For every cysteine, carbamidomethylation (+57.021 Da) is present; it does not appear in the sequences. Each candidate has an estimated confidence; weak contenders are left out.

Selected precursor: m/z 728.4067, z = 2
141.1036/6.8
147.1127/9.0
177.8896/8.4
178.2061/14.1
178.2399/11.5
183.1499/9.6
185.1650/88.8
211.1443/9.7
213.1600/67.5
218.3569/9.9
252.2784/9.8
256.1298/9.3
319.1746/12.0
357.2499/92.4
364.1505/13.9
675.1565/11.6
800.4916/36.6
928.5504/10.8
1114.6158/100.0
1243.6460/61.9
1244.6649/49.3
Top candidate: VLEGEQTQTLPLK - 99%
Monoisotopic mass: 1454.7981 Da; Error: +0.5 ppm; Explained intensity: 76%; Cleavages seen: 6 of 12; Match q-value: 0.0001
Explained peaks: 1114.6158 -> y10, 357.2499 -> y3, 185.1650 -> a2, 213.1600 -> b2, 1243.6460 -> y11, 800.4916 -> y7, 928.5504 -> y8, 211.1443 -> internal-LP, 183.1499 -> internal-LP-CO, 147.1127 -> y1

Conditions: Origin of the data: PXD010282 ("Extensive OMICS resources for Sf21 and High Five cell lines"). Organisms in this study: Spodoptera frugiperda and Trichoplusia ni. The sample: strain: High Five; material: cells; extract: tryptic peptides, high pH reversed-phase prefractionated; method: MaxQuant Andromeda peak list, HCD FTMS. Enzymatic digestion was performed using trypsin. These are deconvoluted peaks, so an ion of higher charge, the precursor included, can appear at its 1+ m/z.